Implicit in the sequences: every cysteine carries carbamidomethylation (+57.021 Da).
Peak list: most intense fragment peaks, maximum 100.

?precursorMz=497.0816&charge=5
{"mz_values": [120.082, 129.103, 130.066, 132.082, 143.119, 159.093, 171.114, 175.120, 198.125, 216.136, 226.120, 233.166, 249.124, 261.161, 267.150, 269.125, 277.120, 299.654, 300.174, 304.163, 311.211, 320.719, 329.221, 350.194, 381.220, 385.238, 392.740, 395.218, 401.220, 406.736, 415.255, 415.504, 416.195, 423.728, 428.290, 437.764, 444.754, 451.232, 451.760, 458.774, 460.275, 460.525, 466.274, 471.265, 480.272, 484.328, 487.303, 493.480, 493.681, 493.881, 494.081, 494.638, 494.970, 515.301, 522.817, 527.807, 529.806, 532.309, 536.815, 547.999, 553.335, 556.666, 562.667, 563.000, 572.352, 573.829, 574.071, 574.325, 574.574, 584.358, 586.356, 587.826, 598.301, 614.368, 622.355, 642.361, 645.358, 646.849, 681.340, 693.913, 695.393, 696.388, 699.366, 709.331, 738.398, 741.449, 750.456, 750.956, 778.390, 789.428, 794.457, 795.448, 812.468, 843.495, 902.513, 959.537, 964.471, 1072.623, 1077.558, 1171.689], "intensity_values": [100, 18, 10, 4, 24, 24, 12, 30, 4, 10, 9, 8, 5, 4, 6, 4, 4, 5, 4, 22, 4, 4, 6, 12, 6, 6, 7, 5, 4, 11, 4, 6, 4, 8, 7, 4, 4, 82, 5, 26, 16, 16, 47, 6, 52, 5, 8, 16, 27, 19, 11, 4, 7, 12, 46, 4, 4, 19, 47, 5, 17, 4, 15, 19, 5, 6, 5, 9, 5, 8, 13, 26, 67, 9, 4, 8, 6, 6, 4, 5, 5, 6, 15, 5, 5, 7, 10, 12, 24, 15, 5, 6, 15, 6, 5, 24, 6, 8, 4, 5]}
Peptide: AVKREDLFIVSKLWPTFFER 0.99
Modified residues: none
Molecular formula: C119H181N29O29
Calculated monoisotopic mass: 2480.3580 Da
Precursor error: +5.5 ppm
Share of listed intensity explained: 64%
Bonds covered: 14 of 19
From protein: Aldo-keto reductase family 1 member B10 (AKR1B10, O60218)
Residues: 67-86
Organism: Homo sapiens
Residues whose order the peaks leave open: A1-V2, K3-E5, S11-K12, P15-T16
Ion assignments:
m/z 175.120: y1
m/z 304.163: y2
m/z 451.232: y3
m/z 226.120: y3++
m/z 598.301: y4
m/z 299.654: y4++
m/z 171.114: b2
m/z 584.358: b5
m/z 350.194: b6++
m/z 812.468: b7
m/z 406.736: b7++
m/z 959.537: b8
m/z 480.272: b8++
m/z 1072.623: b9
m/z 536.815: b9++
m/z 1171.689: b10
m/z 693.913: b12++
m/z 750.456: b13++
m/z 843.495: b14++
m/z 562.667: b14+++
m/z 681.340: y5-H2O
m/z 778.390: y6-H2O
m/z 964.471: y7-H2O
m/z 1077.558: y8-H2O
m/z 646.849: y10-H2O++
m/z 696.388: y11-H2O++
m/z 794.457: b7-H2O
m/z 795.448: b7-NH3
m/z 471.265: b8-H2O++
m/z 527.807: b9-H2O++
m/z 741.449: b13-H2O++
m/z 143.119: a2
m/z 493.480: prec-H2O^5
m/z 493.681: prec-NH3^5
m/z 198.125: internal SK-H2O
m/z 216.136: internal SK
m/z 233.166: internal LF-CO
m/z 249.124: internal TF
m/z 261.161: internal LF
m/z 277.120: internal FE
m/z 300.174: internal LW
m/z 311.211: internal SKL-H2O
m/z 329.221: internal SKL
m/z 428.290: internal IVSK
m/z 515.301: internal SKLW
m/z 120.082: Imm-F
m/z 159.093: Imm-W
m/z 493.881: prec-NH3^5 iso1
m/z 494.081: prec-NH3^5 iso2
m/z 563.000: b14+++ iso1
m/z 750.956: b13++ iso1

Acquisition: The origin of the sample is Homo sapiens. The sample was digested using trypsin. Frag. method: HCD.